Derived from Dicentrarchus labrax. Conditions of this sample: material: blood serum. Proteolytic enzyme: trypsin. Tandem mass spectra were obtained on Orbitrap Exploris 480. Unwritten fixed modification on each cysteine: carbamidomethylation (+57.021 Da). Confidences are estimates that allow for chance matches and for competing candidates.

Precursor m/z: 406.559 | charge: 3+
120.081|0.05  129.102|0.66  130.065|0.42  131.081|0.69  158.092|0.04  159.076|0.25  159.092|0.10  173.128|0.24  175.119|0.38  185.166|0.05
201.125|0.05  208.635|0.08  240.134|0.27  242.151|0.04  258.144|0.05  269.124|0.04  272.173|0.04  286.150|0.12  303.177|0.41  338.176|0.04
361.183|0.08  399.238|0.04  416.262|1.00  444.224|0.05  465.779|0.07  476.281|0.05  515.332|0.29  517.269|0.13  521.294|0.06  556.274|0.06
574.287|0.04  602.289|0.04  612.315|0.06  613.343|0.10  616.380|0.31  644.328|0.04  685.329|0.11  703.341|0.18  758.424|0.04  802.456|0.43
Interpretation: SAEKWTVIQR - 0.99
PTMs: none | Elemental formula: C54H88N16O16 | Theoretical neutral mass: 1216.6564 Da | Cleavages seen: 8 of 9 | Measured neutral mass: 1216.655 Da
Fragment matches: 131.081 (a2), 158.092 (y1-NH3), 159.076 (b2), 159.092 (immonium W), 173.128 (internal TV-CO), 175.119 (y1), 201.125 (internal TV), 208.635 (y3^2), 240.134 (internal EK-H2O), 242.151 (internal IQ), 258.144 (internal EK), 286.150 (y2-NH3), 303.177 (y2), 399.238 (y3-NH3), 416.262 (y3), 444.224 (internal EKW), 465.779 (y7^2), 515.332 (y4), 521.294 (y8-H2O^2), 602.289 (b5), 616.380 (y5), 685.329 (b6-H2O), 703.341 (b6), 802.456 (y6)